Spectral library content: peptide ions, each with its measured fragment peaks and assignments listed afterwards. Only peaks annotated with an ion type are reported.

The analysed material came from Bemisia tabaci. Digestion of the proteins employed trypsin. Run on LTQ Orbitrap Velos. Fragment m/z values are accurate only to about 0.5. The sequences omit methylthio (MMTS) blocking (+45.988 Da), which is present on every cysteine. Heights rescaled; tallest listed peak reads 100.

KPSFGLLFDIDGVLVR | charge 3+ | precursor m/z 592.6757
mz 274.33 intens 11 <y(2)+> / mz 387.59 intens 31 <y(3)+> /
mz 388.62 intens 4 <y(3)+ isotope> / mz 486.47 intens 14 <y(4)+> /
mz 503.43 intens 33 <b(9)++> / mz 517.44 intens 22 <y(9)++ or b(5)+> /
mz 543.34 intens 59 <y(5)+> / mz 544.40 intens 22 <y(5)+ isotope> /
mz 559.90 intens 56 <b(10)++> / mz 617.46 intens 75 <b(11)++> /
mz 630.38 intens 9 <b(6)+ or y(11)++> / mz 658.41 intens 100 <y(6)+> /
mz 659.41 intens 27 <y(6)+ isotope> / mz 695.51 intens 25 <b(13)++> /
mz 732.45 intens 4 <y(13)++> / mz 752.14 intens 19 <b(14)++> /
mz 771.44 intens 14 <y(7)+> / mz 772.52 intens 8 <y(7)+ isotope> /
mz 801.56 intens 9 <b(15)++> / mz 886.40 intens 12 <y(8)+> /
mz 887.44 intens 5 <y(8)+ isotope> / mz 890.45 intens 10 <b(8)+> /
mz 891.46 intens 6 <b(8)+ isotope> / mz 1005.48 intens 17 <b(9)+> /
mz 1006.43 intens 11 <b(9)+ isotope> / mz 1033.49 intens 4 <y(9)+>
ID confidence: confident, 99%

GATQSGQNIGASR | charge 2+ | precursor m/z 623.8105
mz 212.05 intens 2 <b(3)-H2O+> / mz 230.18 intens 3 <b(3)+> /
mz 262.27 intens 8 <y(2)+> / mz 390.48 intens 39 <y(4)+> /
mz 391.48 intens 5 <y(4)+ isotope> / mz 484.27 intens 3 <b(6)-H2O+> /
mz 502.32 intens 2 <b(6)+> / mz 503.31 intens 11 <y(5)+> /
mz 504.31 intens 3 <y(5)+ isotope> / mz 509.47 intens 12 <y(10)++> /
mz 550.97 intens 16 <y(11)-H2O++> / mz 559.88 intens 30 <y(11)++> /
mz 600.42 intens 2 <y(6)-NH3+> / mz 612.31 intens 4 <b(7)-H2O+> /
mz 614.97 intens 100 <precursor-H2O++> / mz 617.34 intens 13 <y(6)+> /
mz 618.34 intens 2 <y(6)+ isotope> / mz 726.39 intens 2 <b(8)-H2O+> /
mz 744.32 intens 3 <b(8)+> / mz 745.36 intens 6 <y(7)+> /
mz 746.41 intens 2 <y(7)+ isotope> / mz 802.39 intens 25 <y(8)+> /
mz 803.41 intens 9 <y(8)+ isotope> / mz 839.36 intens 6 <b(9)-H2O+> /
mz 840.34 intens 11 <b(9)-NH3+> / mz 841.36 intens 4 <b(9)-NH3+ isotope> /
mz 857.37 intens 18 <b(9)+> / mz 858.33 intens 7 <b(9)+ isotope> /
mz 889.39 intens 28 <y(9)+> / mz 890.39 intens 11 <y(9)+ isotope> /
mz 914.35 intens 4 <b(10)+> / mz 967.35 intens 3 <b(11)-H2O+> /
mz 985.34 intens 6 <b(11)+> / mz 986.31 intens 2 <b(11)+ isotope> /
mz 1072.32 intens 2 <b(12)+> / mz 1073.36 intens 2 <b(12)+ isotope>
ID confidence: confident, 99%

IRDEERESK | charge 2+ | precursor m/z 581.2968
mz 514.25 intens 12 <b(4)+> / mz 515.37 intens 3 <b(4)+ isotope> /
mz 519.22 intens 6 <y(4)+> / mz 572.38 intens 100 <precursor-H2O++> /
mz 643.22 intens 8 <b(5)+> / mz 644.38 intens 2 <b(5)+ isotope> /
mz 648.36 intens 8 <y(5)+> / mz 649.27 intens 4 <y(5)+ isotope> /
mz 777.30 intens 6 <y(6)+> / mz 892.33 intens 6 <y(7)+>
ID confidence: confident, 99%

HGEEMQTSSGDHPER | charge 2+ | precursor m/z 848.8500
mz 520.20 intens 5 <y(4)-H2O+> / mz 538.22 intens 100 <y(4)+> /
mz 539.24 intens 17 <y(4)+ isotope> / mz 584.19 intens 8 <b(5)+> /
mz 687.18 intens 2 <y(12)++> / mz 712.14 intens 16 <b(6)+> /
mz 713.32 intens 5 <b(6)+ isotope> / mz 751.71 intens 9 <y(13)++> /
mz 780.51 intens 38 <y(14)++> / mz 795.23 intens 9 <b(7)-H2O+> /
mz 797.28 intens 8 <y(7)+> / mz 798.39 intens 4 <y(7)+ isotope> /
mz 813.33 intens 10 <b(7)+> / mz 814.32 intens 4 <b(7)+ isotope> /
mz 839.97 intens 67 <precursor-H2O++> / mz 884.29 intens 12 <y(8)+> /
mz 885.22 intens 5 <y(8)+ isotope> / mz 900.21 intens 5 <b(8)+> /
mz 969.19 intens 3 <b(9)-H2O+> / mz 985.29 intens 18 <y(9)+> /
mz 986.32 intens 7 <y(9)+ isotope> / mz 1096.39 intens 3 <y(10)-NH3+> /
mz 1113.34 intens 14 <y(10)+> / mz 1114.36 intens 5 <y(10)+ isotope> /
mz 1141.31 intens 13 <b(11)-H2O+> / mz 1159.29 intens 89 <b(11)+> /
mz 1160.27 intens 31 <b(11)+ isotope> / mz 1244.36 intens 12 <y(11)+> /
mz 1245.40 intens 5 <y(11)+ isotope> / mz 1296.29 intens 18 <b(12)+> /
mz 1297.30 intens 8 <b(12)+ isotope> / mz 1373.39 intens 8 <y(12)+> /
mz 1374.40 intens 5 <y(12)+ isotope> / mz 1502.50 intens 7 <y(13)+> /
mz 1503.41 intens 4 <y(13)+ isotope> / mz 1522.37 intens 8 <b(14)+> /
mz 1523.37 intens 5 <b(14)+ isotope> / mz 1559.54 intens 4 <y(14)+> /
mz 1560.52 intens 3 <y(14)+ isotope>
ID confidence: confident, 99%